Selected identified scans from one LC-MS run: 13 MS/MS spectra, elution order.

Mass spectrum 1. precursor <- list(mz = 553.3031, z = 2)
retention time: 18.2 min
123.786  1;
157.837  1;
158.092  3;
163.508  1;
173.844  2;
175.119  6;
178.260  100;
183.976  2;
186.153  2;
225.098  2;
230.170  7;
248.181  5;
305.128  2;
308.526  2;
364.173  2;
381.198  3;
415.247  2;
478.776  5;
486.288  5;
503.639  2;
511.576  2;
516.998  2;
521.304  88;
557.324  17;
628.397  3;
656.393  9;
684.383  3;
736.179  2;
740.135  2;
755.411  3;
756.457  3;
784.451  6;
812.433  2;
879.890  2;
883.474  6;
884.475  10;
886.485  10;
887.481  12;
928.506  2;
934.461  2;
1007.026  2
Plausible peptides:
- [TMT6plex]-GAGAAVQM[Oxidation]R, probability 90%
Peak annotations:
175.12 y1
415.25 b3
486.29 b4
557.32 b5
656.39 b6
784.45 b7
158.09 y1-NH3
305.13 y2-NH3
684.38 y7-CH4SO
755.41 y8-CH4SO
628.40 a6
756.46 a7
521.30 precursor-CH4SO²⁺
230.17 whole tag

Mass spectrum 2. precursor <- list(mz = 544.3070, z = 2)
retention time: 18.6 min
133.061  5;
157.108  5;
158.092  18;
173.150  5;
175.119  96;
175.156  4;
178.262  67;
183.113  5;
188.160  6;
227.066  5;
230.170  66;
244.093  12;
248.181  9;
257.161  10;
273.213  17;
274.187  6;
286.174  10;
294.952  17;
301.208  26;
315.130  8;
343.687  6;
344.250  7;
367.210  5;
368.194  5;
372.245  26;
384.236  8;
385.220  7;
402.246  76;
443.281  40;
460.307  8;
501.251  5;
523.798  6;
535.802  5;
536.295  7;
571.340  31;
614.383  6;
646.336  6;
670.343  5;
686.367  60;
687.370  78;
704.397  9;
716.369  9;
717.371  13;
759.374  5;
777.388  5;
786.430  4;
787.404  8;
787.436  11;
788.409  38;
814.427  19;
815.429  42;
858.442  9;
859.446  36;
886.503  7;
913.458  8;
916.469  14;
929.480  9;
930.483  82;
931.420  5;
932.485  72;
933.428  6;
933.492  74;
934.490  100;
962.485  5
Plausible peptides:
- [TMT6plex]-AAAQDQVR, probability 99%
Peak annotations:
175.12 y1
274.19 y2
402.25 y3
716.37 y6
787.40 y7
301.21 b1
372.25 b2
443.28 b3
571.34 b4
686.37 b5
814.43 b6
157.11 y1-H2O
158.09 y1-NH3
257.16 y2-NH3
384.24 y3-H2O
385.22 y3-NH3
273.21 a1
344.25 a2
786.43 a6
315.13 int AQD
230.17 whole tag

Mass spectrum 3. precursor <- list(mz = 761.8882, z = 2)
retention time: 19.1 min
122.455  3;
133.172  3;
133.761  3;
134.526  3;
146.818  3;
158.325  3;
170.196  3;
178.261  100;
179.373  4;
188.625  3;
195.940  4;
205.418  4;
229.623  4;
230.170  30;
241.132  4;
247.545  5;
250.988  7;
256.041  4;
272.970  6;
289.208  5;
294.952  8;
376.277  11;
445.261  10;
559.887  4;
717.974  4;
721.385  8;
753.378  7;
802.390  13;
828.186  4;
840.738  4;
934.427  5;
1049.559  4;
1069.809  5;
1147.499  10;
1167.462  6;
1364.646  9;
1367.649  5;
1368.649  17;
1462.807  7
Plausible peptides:
- [TMT6plex]-SQQNDC[Carbamidomethyl]ANK[TMT6plex], probability 90%
Peak annotations:
376.28 y1
721.39 y4
445.26 b2
802.39 b5
1147.50 b8
289.21 a1
753.38 precursor-NH3²⁺
230.17 whole tag

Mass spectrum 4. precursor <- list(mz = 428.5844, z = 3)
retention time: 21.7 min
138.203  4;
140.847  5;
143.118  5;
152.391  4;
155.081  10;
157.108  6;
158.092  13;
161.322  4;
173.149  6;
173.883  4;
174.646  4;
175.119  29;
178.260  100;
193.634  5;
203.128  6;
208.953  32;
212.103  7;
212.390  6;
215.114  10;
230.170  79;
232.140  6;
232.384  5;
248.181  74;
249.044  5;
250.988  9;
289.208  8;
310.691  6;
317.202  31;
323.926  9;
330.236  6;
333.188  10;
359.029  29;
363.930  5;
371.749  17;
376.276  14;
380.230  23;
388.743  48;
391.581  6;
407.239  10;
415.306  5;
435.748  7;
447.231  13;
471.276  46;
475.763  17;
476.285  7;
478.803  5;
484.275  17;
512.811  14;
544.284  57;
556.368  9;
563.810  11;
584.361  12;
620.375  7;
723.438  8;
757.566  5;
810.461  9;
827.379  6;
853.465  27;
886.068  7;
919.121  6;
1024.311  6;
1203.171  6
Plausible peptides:
- [TMT6plex]-SPGIRPNTGR, probability 99%
Peak annotations:
175.12 y1
232.14 y2
333.19 y3
447.23 y4
544.28 y5
407.24 y7²⁺
435.75 y8²⁺
484.28 y9²⁺
317.20 b1
471.28 b3
584.36 b4
476.29 b7²⁺
157.11 y1-H2O
158.09 y1-NH3
215.11 y2-NH3
853.47 y8-NH3
475.76 y9-NH3²⁺
723.44 b5-NH3
289.21 a1
556.37 a4
230.17 whole tag

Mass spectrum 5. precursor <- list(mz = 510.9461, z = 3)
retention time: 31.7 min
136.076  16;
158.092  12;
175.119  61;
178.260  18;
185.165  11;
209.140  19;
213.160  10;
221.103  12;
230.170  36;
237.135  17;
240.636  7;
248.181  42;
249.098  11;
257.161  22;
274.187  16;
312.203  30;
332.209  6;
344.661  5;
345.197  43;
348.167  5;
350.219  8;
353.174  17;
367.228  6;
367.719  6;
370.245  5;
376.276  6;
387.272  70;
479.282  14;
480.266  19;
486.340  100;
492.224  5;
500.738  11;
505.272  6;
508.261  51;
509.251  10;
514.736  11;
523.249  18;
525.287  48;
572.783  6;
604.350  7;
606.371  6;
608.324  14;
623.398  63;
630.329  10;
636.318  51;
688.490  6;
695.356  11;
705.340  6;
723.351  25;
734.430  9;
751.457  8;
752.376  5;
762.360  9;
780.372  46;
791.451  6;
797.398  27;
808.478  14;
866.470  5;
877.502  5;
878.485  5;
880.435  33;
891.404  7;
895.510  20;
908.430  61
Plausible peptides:
- [TMT6plex]-DYQSGQHVIVR, probability 99%
Peak annotations:
175.12 y1
274.19 y2
387.27 y3
486.34 y4
623.40 y5
312.20 y5²⁺
751.46 y6
808.48 y7
895.51 y8
345.20 b1
508.26 b2
636.32 b3
723.35 b4
780.37 b5
908.43 b6
523.25 b7²⁺
572.78 b8²⁺
158.09 y1-NH3
257.16 y2-NH3
370.25 y3-NH3
606.37 y5-NH3
734.43 y6-NH3
367.72 y6-NH3²⁺
791.45 y7-NH3
877.50 y8-H2O
878.49 y8-NH3
705.34 b4-H2O
762.36 b5-H2O
891.40 b6-NH3
514.74 b7-NH3²⁺
480.27 a2
608.32 a3
695.36 a4
752.38 a5
880.44 a6
505.27 precursor-NH3³⁺
185.17 int VI-CO
209.14 int HV-CO
213.16 int VI
237.14 int HV
350.22 int HVI
136.08 imm. Y
230.17 whole tag

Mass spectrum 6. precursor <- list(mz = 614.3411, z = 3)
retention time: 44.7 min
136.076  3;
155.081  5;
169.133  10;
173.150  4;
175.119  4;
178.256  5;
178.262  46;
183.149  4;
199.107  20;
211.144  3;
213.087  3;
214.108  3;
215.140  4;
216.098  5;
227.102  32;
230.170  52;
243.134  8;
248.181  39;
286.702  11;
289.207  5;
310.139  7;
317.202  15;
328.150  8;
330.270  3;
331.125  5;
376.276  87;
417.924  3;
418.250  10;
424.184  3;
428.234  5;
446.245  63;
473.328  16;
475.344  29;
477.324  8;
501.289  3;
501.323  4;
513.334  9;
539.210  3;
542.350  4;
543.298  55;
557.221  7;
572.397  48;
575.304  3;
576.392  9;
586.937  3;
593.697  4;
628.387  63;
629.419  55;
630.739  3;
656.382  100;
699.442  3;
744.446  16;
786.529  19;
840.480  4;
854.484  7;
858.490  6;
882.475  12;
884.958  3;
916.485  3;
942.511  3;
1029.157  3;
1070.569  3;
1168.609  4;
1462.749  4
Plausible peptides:
- [TMT6plex]-SEPIPETNDGPVK[TMT6plex], probability 99%
Peak annotations:
376.28 y1
475.34 y2
572.40 y3
286.70 y3²⁺
629.42 y4
744.45 y5
858.49 y6
317.20 b1
446.25 b2
543.30 b3
656.38 b4
882.48 b6
840.48 y6-H2O
942.51 y7-NH3
1070.57 y8-H2O
1168.61 y9-NH3
428.23 b2-H2O
289.21 a1
418.25 a2
628.39 a4
854.48 a6
155.08 int GP
183.15 int PI-CO
199.11 int EP-CO
211.14 int PI
216.10 int TN
227.10 int EP
310.14 int PET-H2O
328.15 int PET
331.13 int TND
557.22 int PETND
230.17 whole tag

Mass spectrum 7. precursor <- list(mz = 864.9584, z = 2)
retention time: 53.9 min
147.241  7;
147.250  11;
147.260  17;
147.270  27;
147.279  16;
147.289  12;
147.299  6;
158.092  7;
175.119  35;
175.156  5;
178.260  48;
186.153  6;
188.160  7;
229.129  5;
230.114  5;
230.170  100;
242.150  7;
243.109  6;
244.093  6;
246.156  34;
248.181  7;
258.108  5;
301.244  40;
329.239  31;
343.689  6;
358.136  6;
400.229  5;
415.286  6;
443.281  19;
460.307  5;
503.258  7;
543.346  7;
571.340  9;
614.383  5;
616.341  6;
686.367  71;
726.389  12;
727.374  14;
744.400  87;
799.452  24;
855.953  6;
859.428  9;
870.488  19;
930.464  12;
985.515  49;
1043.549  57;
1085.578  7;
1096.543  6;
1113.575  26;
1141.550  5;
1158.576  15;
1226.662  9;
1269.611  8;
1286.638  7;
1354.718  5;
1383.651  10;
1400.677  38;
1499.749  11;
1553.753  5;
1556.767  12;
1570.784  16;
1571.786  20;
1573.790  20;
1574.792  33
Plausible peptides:
- [TMT6plex]-VNQDLADQLQEAR, probability 99%
Peak annotations:
175.12 y1
246.16 y2
503.26 y4
616.34 y5
744.40 y6
859.43 y7
930.46 y8
1043.55 y9
1158.58 y10
1286.64 y11
1400.68 y12
329.24 b1
443.28 b2
571.34 b3
686.37 b4
799.45 b5
870.49 b6
985.52 b7
1113.58 b8
1226.66 b9
1354.72 b10
158.09 y1-NH3
229.13 y2-NH3
726.39 y6-H2O
727.37 y6-NH3
1141.55 y10-NH3
1269.61 y11-NH3
1383.65 y12-NH3
1096.54 b8-NH3
301.24 a1
415.29 a2
543.35 a3
1085.58 a8
855.95 precursor-H2O²⁺
230.11 int QE-CO
242.15 int QL
243.11 int NQ
244.09 int QD
258.11 int QE
358.14 int NQD
230.17 whole tag

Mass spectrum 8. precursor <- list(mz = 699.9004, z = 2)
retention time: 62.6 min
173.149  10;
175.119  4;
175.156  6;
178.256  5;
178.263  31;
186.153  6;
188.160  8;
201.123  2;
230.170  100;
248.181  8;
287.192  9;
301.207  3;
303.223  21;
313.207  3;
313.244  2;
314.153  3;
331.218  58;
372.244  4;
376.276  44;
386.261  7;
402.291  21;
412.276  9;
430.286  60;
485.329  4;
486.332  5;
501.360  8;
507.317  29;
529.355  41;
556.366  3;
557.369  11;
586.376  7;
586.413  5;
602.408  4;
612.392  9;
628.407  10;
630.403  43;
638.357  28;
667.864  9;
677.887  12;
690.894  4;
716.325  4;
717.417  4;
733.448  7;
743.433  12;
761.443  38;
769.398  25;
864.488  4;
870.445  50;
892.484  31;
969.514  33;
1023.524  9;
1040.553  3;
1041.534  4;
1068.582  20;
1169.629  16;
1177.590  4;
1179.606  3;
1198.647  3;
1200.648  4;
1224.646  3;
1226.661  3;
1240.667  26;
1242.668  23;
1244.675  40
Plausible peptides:
- [TMT6plex]-TVVTMMMK[TMT6plex], probability 99%
Peak annotations:
376.28 y1
507.32 y2
638.36 y3
769.40 y4
870.45 y5
969.51 y6
1068.58 y7
331.22 b1
430.29 b2
529.36 b3
630.40 b4
761.44 b5
892.48 b6
1023.52 b7
412.28 b2-H2O
612.39 b4-H2O
743.43 b5-H2O
303.22 a1
402.29 a2
501.36 a3
602.41 a4
733.45 a5
864.49 a6
690.89 precursor-H2O²⁺
201.12 int VT
230.17 whole tag

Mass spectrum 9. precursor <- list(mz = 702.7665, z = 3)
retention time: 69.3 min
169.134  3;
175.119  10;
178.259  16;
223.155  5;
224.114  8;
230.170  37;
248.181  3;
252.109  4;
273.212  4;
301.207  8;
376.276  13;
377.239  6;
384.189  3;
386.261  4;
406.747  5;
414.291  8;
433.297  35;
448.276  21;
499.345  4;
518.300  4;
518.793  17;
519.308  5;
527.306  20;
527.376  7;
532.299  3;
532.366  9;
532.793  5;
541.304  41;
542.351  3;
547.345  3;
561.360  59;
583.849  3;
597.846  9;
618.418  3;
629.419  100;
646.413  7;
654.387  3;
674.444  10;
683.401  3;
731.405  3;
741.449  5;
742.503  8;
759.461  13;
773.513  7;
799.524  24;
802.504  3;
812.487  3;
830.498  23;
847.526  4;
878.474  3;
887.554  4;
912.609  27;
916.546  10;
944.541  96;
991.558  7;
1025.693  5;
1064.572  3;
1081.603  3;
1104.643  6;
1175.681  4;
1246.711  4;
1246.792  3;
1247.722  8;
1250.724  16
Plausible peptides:
- [TMT6plex]-FALPTANHILGLPVGK[TMT6plex], probability 99%
Peak annotations:
376.28 y1
433.30 y2
532.37 y3
629.42 y4
742.50 y5
799.52 y6
912.61 y7
1025.69 y8
377.24 b1
448.28 b2
561.36 b3
759.46 b5
830.50 b6
944.54 b7
1081.60 b8
541.30 b8²⁺
597.85 b9²⁺
654.39 b10²⁺
741.45 b5-H2O
812.49 b6-H2O
1064.57 b8-NH3
532.30 b8-H2O²⁺
532.79 b8-NH3²⁺
802.50 a6
916.55 a7
224.11 int NH-CO
252.11 int NH
384.19 int PTAN
230.17 whole tag

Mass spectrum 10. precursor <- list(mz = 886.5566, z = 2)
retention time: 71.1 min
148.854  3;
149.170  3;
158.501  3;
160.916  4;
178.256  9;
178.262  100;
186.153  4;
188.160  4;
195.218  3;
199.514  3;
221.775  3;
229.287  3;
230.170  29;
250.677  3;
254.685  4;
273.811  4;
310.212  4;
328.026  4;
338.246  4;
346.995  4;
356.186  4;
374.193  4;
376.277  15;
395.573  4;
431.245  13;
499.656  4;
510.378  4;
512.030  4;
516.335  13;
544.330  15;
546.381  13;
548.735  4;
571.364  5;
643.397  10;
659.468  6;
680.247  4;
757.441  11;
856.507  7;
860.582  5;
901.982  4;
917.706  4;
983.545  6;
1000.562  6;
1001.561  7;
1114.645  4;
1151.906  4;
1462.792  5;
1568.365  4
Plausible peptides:
- [TMT6plex]-GGSIVNVGSIIGLK[TMT6plex], probability 99%
Peak annotations:
376.28 y1
546.38 y3
659.47 y4
431.25 b3
544.33 b4
643.40 b5
757.44 b6
856.51 b7
1000.56 b9
983.55 b9-NH3
516.34 a4
230.17 whole tag
1001.56 b9 M+1

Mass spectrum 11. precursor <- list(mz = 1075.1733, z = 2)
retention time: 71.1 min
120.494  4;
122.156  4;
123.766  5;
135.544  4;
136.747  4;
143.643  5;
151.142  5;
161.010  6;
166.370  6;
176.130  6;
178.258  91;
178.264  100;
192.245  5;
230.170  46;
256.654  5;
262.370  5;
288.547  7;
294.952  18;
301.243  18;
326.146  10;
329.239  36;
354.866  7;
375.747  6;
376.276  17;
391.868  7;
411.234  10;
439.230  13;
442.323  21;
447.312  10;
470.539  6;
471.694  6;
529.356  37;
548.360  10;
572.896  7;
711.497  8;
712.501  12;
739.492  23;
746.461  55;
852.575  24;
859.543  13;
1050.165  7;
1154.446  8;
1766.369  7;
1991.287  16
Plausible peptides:
- [TMT6plex]-VLSPILPNNILPTTAK[TMT6plex], probability 99%
Peak annotations:
376.28 y1
447.31 y2
548.36 y3
746.46 y5
859.54 y6
329.24 b1
442.32 b2
529.36 b3
739.49 b5
852.58 b6
301.24 a1
711.50 a5
326.15 int PNN
439.23 int LPNN
230.17 whole tag

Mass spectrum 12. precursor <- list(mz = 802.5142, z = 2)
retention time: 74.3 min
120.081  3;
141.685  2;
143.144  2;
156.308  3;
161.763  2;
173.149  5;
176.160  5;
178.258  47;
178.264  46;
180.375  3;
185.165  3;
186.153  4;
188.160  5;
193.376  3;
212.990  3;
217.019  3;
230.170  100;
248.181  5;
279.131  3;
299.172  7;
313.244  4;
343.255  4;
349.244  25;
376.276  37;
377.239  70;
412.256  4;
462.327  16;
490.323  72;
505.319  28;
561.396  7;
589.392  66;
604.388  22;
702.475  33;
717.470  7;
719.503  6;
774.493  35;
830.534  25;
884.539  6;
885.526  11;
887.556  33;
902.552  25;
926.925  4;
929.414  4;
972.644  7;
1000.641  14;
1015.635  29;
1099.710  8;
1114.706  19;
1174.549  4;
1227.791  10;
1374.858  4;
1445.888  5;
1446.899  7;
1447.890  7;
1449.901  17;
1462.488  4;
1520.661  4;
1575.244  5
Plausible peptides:
- [TMT6plex]-FIVLQGLVEK[TMT6plex], probability 99%
Peak annotations:
376.28 y1
505.32 y2
604.39 y3
717.47 y4
774.49 y5
902.55 y6
1015.64 y7
1114.71 y8
1227.79 y9
377.24 b1
490.32 b2
589.39 b3
702.48 b4
830.53 b5
887.56 b6
1000.64 b7
1099.71 b8
884.54 y6-H2O
885.53 y6-NH3
349.24 a1
462.33 a2
561.40 a3
972.64 a7
299.17 int LQG
412.26 int LQGL
120.08 imm. F
230.17 whole tag

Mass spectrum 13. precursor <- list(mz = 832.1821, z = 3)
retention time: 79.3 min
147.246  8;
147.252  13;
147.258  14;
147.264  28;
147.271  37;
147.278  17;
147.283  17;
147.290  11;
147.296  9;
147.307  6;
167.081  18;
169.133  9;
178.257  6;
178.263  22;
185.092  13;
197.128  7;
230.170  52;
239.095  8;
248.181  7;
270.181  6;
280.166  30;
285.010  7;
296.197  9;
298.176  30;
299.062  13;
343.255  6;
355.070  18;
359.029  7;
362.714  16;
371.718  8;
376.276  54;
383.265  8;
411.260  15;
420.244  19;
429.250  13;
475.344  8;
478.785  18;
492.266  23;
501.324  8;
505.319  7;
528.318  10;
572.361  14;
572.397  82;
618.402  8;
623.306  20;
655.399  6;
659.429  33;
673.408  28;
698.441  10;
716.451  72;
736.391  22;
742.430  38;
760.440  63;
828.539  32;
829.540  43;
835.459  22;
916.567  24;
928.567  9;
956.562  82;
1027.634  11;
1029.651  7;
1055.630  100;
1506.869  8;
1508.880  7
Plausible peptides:
- [TMT6plex]-LASATSPVVPSLLLSLGSPVK[TMT6plex], probability 99%
Peak annotations:
376.28 y1
475.34 y2
572.40 y3
659.43 y4
716.45 y5
829.54 y6
916.57 y7
1029.65 y8
343.26 b1
501.32 b3
572.36 b4
673.41 b5
760.44 b6
956.56 b8
1055.63 b9
698.44 y5-H2O
655.40 b5-H2O
742.43 b6-H2O
928.57 a8
1027.63 a9
167.08 int SP-H2O
169.13 int PV-CO
185.09 int SP
197.13 int PV
280.17 int PSL-H2O
296.20 int PVV
298.18 int PSL
411.26 int PSLL
230.17 whole tag

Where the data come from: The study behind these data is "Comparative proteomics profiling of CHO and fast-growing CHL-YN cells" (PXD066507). The sample under study is from Cricetulus griseus. Conditions of this sample: tmt channels: CHO-K1-IgG cells, CHL-YN-IgG cells, lung tissue (triplicates); fraction: 23. Digestion enzyme: trypsin. Spectra were recorded on Orbitrap Fusion Lumos using HCD fragmentation.